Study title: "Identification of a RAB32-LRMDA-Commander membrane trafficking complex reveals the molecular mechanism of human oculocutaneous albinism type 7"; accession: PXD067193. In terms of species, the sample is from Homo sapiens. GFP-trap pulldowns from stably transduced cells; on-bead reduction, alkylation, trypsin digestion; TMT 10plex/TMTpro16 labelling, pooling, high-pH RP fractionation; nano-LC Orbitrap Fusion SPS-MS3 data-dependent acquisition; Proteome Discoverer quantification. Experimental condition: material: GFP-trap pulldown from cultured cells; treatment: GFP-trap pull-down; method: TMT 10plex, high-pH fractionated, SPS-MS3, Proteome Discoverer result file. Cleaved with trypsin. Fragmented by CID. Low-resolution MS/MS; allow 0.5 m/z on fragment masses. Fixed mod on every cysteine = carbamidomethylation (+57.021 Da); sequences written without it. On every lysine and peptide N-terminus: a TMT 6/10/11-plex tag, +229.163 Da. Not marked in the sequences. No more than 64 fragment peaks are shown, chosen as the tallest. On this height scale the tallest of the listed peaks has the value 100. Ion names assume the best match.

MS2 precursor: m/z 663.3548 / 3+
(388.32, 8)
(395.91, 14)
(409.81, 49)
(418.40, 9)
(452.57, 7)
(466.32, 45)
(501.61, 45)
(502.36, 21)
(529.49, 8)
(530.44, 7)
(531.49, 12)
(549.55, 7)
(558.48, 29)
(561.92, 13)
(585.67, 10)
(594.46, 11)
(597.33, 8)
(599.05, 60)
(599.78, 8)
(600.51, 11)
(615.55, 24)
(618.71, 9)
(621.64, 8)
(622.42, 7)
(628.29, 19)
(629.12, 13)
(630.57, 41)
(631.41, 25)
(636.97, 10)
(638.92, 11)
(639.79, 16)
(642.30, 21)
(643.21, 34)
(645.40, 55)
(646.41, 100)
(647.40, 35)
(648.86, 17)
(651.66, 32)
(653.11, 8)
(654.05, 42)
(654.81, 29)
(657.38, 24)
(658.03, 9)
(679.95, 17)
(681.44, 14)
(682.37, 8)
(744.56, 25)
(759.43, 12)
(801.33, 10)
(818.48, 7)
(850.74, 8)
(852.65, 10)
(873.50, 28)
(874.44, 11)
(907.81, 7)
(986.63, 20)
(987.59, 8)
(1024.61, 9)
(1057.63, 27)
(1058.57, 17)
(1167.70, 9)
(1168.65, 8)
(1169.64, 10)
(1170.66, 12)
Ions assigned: y3 388.32 | y5 630.57 | y6 759.43 | y7 873.50 | y8 986.63 | y9 1057.63 | y9++ 529.49 | y10 1170.66 | b4 681.44 | b5 818.48 | b5++ 409.81 | b6++ 466.32 | b8++ 558.48 | b9++ 615.55 | b10++ 679.95 | b11++ 744.56 | b13++ 850.74 | b14++ 907.81 | b7++ or y4 501.61 | b4 13C 682.37 | y7 13C 874.44 | y8 13C 987.59 | y9 13C 1058.57
Proposed peptide: QHADHLALNEEIVNR
Confidence: near certain, 99%
PTMs: only the fixed ones | Formula: C82[13C]4H139N26[15N]O27 | Error: -0.6 ppm | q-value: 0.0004 | Precursor neutral mass: 1987.043 Da | Residues the ladder does not order: Q1-D4